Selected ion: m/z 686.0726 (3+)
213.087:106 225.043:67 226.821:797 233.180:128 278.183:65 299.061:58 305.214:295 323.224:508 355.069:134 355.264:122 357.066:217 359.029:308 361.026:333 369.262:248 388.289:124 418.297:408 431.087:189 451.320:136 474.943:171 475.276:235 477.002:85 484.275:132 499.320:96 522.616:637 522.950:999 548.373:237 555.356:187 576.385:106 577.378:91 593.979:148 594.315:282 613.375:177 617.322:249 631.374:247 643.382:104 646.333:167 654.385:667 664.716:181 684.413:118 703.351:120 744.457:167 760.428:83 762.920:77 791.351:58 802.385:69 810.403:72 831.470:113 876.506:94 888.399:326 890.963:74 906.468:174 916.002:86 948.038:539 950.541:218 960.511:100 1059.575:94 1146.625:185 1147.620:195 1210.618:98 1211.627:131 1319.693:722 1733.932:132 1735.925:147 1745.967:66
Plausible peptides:
1. (+304.21)-K(+304.21)PYVEAAISLGGSR (fairly confident, 90%)
Modified residues: a TMTpro tag on the N-terminus and a TMTpro tag on K1 | Formula: C80[13C]14H156N20[15N]4O26 | Calculated mass: 2055.1974 Da | Precursor mass error: -0.7 ppm | Source protein: Oligopeptide transport system permease protein (oppC, Q6MJR0)
Annotation:
305.214 whole tag
369.262 b1++
499.320 b3++
613.375 b5++
684.413 b7++
760.428 y8+
831.470 y9+
960.511 y10+
1059.575 y11+
1319.693 y13+

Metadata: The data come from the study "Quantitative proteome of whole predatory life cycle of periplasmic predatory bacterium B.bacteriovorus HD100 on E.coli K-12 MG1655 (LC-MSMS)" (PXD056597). The sample derives from Bdellovibrio bacteriovorus HD100. Experimental condition: strain: HD100 and K-12 MG1655; material: cell pellet; genotype: wild type; medium: Ca/HEPES buffer. Proteolytic enzyme: trypsin. Source instrument: Orbitrap Fusion Lumos.